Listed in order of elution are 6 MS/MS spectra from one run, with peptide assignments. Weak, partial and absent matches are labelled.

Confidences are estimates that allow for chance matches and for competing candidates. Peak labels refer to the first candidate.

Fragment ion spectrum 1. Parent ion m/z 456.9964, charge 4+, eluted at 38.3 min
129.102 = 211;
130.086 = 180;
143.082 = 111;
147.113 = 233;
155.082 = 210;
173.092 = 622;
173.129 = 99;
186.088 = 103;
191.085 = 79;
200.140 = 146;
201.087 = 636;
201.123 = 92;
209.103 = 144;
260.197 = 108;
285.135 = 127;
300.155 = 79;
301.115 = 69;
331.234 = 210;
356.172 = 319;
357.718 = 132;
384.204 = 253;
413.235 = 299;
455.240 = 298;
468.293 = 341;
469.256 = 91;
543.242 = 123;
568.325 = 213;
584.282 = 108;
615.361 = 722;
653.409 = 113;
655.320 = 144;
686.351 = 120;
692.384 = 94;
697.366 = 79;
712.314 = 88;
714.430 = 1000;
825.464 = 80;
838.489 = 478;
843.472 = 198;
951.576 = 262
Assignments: 147.113 y1+ +K, 260.197 y2+ +I, 653.409 y5+ +AKH[+57.0215], 838.489 y7+ +GQ, 951.576 y8+ +L, 543.242 b5+, 686.351 b13++, 129.102 y1-H2O+, 130.086 y1-NH3+
Hits: {"LENADISMLGQAKH[+57.0215]IK": "20%", "LENADISMLGQAK[+57.0215]HIK": "15%"}

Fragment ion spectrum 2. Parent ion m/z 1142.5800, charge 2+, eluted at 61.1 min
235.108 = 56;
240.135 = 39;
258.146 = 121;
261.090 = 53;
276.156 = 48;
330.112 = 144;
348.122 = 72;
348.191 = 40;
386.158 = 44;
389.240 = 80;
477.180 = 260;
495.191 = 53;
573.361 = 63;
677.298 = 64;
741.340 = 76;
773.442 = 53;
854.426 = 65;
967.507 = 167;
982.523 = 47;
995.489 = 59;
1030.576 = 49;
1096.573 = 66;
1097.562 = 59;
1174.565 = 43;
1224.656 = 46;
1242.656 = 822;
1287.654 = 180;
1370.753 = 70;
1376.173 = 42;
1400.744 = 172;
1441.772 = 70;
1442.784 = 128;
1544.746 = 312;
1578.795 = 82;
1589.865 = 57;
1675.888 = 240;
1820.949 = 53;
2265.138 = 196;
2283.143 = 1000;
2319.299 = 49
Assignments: 276.156 y2+ +EK, 389.240 y3+ +L, 573.361 y5+ +AL, 773.442 y7+ +AE, 1030.576 y9+ +KE, 1242.656 y11+ +PD, 1370.753 y12+ +K, 1675.888 y15+ +SFA, 261.090 b2+ +EM, 348.122 b3+ +S, 495.191 b4+ +F, 258.146 y2-H2O+, 1224.656 y11-H2O+, 330.112 b3-H2O+, 477.180 b4-H2O+, 677.298 b6-H2O+, 235.108 int(SF), 348.191 int(SFI)
Hits: {"EMSFISFAKPDKEAEALLEK selected as M+1": "99%"}
Share of listed intensity explained: 44%; Bond coverage: 11 of 19; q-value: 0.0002; Order taken from the database: E1-M2, S6-A8, P10-D11, K12-E13, A14-E15, A16-L17, E19-K20

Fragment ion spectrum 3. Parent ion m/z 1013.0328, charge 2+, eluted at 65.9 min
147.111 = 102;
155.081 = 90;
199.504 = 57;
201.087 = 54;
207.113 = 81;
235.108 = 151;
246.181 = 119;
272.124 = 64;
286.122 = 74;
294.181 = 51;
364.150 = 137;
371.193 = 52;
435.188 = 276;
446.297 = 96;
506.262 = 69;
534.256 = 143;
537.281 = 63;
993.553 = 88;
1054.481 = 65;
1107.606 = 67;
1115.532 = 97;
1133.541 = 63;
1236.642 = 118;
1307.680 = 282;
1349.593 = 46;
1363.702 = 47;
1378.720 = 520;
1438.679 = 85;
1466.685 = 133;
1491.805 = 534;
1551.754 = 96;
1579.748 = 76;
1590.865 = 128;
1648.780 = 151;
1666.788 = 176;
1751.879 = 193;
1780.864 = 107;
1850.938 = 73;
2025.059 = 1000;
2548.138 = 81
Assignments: 147.111 y1+ +K, 246.181 y2+ +V, 446.297 y4+ +SI, 1236.642 y11+, 1307.680 y12+ +A, 1378.720 y13+ +A, 1491.805 y14+ +I, 1590.865 y15+ +V, 235.108 b2+ +YA, 364.150 b3+ +E, 435.188 b4+ +A, 534.256 b5+ +V, 1054.481 b10+, 1466.685 b14+, 1579.748 b15+ +I, 1666.788 b16+ +S, 1349.593 b13-H2O+, 1648.780 b16-H2O+, 207.113 a2+, 506.262 a5+, 1438.679 a14+, 2025.059 p+, 201.087 int(AE), 272.124 int(AEA), 371.193 int(AEAV)
Hits: {"YAEAVIAAENPESVISIVK plus a sodium ion in place of a proton (+21.982 Da), site not determined": "90%"}

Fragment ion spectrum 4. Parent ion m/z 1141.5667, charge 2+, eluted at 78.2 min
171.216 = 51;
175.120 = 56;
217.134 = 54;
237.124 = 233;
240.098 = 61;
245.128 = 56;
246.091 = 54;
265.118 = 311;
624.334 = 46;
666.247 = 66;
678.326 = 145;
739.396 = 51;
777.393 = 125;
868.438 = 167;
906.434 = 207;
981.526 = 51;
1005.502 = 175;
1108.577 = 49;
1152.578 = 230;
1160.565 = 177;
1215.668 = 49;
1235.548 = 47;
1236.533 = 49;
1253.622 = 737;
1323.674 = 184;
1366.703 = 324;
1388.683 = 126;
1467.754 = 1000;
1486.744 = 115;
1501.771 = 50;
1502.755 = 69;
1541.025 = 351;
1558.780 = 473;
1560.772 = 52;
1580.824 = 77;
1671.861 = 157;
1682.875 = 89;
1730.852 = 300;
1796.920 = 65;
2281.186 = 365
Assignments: 739.396 y7+, 868.438 y8+ +E, 981.526 y9+ +I, 1323.674 y12+ +NN[+0.9840]L, 1486.744 y13+ +Y, 1730.852 y15+ +PF, 265.118 b2+ +TY, 237.124 a2+
Hits: {"TYISSPFYNN[+0.9840]LIESYASLAK": "45%", "TYISSPFYN[+0.9840]NLIESYASLAK": "40%"}

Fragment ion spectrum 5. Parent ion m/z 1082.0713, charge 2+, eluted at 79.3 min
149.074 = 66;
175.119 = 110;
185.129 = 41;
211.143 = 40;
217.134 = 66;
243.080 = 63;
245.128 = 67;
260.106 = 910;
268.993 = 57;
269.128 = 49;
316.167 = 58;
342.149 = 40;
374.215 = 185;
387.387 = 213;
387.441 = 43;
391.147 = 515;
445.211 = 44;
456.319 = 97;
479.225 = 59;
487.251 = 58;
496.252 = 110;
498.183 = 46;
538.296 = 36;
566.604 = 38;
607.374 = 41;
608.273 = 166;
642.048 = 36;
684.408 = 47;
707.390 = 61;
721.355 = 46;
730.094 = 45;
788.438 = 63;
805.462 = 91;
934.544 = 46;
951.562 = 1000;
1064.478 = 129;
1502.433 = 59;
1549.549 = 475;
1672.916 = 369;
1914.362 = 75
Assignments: 456.319 y4+, 684.408 y6+ +NN, 951.562 y9+ +PGI, 260.106 b2+ +MQ, 391.147 b3+ +M, 934.544 y9-NH3+, 243.080 b2-NH3+, 211.143 int(IP), 217.134 int(PF-CO), 245.128 int(PF), 316.167 int(PFA), 445.211 int(PFAE), 496.252 int(PGINN), 608.273 int(PFAEY), 721.355 int(PFAEYI)
Hits: {"MQMVPFAEYIPGINNPLVK selected as M+2": "80%"}

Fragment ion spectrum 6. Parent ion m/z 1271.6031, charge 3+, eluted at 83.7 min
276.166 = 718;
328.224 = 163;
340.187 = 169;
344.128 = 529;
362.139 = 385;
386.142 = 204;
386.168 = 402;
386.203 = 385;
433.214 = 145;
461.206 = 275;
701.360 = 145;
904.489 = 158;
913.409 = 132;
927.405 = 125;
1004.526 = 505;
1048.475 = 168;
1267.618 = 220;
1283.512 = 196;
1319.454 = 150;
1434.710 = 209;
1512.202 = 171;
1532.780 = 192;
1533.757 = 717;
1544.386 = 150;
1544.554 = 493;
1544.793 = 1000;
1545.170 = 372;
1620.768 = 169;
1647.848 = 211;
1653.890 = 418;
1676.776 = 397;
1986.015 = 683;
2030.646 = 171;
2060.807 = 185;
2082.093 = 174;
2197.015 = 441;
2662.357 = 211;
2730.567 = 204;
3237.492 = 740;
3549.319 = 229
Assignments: 276.166 y2+ +TR, 701.360 y6+, 1004.526 y8+ +FR, 1048.475 y19++, 2197.015 y20+ +T, 1512.202 y27++, 362.139 b3+ +MTE, 461.206 b4+ +V, 1267.618 y23-NH3++, 344.128 b3-H2O+, 433.214 a4+, 328.224 int(LLT)
Hits: {"MTEVLSQDEIDQLLTAISSGDTDTEDFRPVNDTR selected as M+1": "50%", "MTEVLSQ[+0.9840]DEIDQLLTAISSGDTDTEDFRPVNDTR": "10%"}

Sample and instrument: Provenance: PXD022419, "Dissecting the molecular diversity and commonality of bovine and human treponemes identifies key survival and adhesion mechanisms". Sample details: organism: Treponema phagedenis; material: cell pellet. Proteins were digested with trypsin. Acquired on Q Exactive.